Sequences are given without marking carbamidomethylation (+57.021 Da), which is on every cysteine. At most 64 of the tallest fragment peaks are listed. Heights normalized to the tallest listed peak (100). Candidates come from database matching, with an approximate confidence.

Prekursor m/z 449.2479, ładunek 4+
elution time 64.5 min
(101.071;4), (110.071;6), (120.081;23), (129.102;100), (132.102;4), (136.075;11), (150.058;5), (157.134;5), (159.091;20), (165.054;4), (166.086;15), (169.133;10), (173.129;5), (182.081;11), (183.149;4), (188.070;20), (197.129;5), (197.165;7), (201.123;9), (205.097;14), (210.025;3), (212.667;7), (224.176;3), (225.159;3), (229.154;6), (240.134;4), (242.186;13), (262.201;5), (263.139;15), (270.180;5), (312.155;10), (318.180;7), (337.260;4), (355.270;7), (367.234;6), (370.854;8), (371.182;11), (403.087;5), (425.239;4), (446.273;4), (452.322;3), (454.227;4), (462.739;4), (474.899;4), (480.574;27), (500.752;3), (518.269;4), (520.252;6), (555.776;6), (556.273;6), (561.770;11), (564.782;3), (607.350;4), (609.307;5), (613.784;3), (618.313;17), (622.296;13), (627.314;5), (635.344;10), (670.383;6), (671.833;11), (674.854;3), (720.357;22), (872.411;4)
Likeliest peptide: LKLPVDQKCEHKLW
ID confidence: very high, 99%
Competing matches: none
Mods: only the fixed ones; Molecular formula: C82H132N22O21S; Monoisotopic mass: 1792.9658 Da; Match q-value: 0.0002; Protein match: Cytoskeleton-associated protein 5 (CKAP5, Q14008); Organism: Homo sapiens
Peaks accounted for:
(101.071;4) = imm. Q, (110.071;6) = imm. H, (120.081;23) = ?, (129.102;100) = ?, (132.102;4) = ?, (136.075;11) = ?, (150.058;5) = ?, (157.134;5) = ?, (159.091;20) = imm. W, (165.054;4) = ?, (166.086;15) = ?, (169.133;10) = b(3)-H2O 2+, (173.129;5) = ?, (182.081;11) = ?, (183.149;4) = ?, (188.070;20) = ?, (197.129;5) = ?, (197.165;7) = ?, (201.123;9) = ?, (205.097;14) = y(1), (210.025;3) = ?, (212.667;7) = ?, (224.176;3) = b(2)-H2O, (225.159;3) = b(2)-NH3, (229.154;6) = ?, (240.134;4) = ?, (242.186;13) = b(2), (262.201;5) = ?, (263.139;15) = ?, (270.180;5) = ?, (312.155;10) = internal-PVD, (318.180;7) = y(2), (337.260;4) = b(3)-H2O, (355.270;7) = b(3), (367.234;6) = ?, (370.854;8) = ?, (371.182;11) = ?, (403.087;5) = ?, (425.239;4) = internal-LPVD, (446.273;4) = y(3), (452.322;3) = b(4), (454.227;4) = ?, (462.739;4) = ?, (474.899;4) = ?, (480.574;27) = y(11) 3+, (500.752;3) = y(7) 2+, (518.269;4) = y(12) 3+, (520.252;6) = ?, (555.776;6) = y(8)-H2O 2+, (556.273;6) = y(8)-NH3 2+, (561.770;11) = ?, (564.782;3) = y(8) 2+, (607.350;4) = ?, (609.307;5) = ?, (613.784;3) = y(9)-NH3 2+, (618.313;17) = ?, (622.296;13) = y(9) 2+, (627.314;5) = ?, (635.344;10) = ?, (670.383;6) = ?, (671.833;11) = y(10) 2+, (674.854;3) = b(11) 2+, (720.357;22) = y(11) 2+, (872.411;4) = y(6)

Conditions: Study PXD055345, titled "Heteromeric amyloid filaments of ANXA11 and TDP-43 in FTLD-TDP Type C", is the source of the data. The sample was taken from Homo sapiens. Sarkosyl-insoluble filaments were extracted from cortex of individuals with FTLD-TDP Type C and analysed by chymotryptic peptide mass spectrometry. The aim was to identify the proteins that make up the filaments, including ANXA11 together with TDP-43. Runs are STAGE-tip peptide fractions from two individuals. The sample: material: prefrontal cortex, sarkosyl-insoluble filament extract; clinical group: FTLD-TDP type C; extract: sarkosyl-insoluble, chymotrypsin digest; fraction: 1. Enzyme used for proteolysis: chymotrypsin. Fragment spectra were generated by HCD and measured on Q Exactive Plus.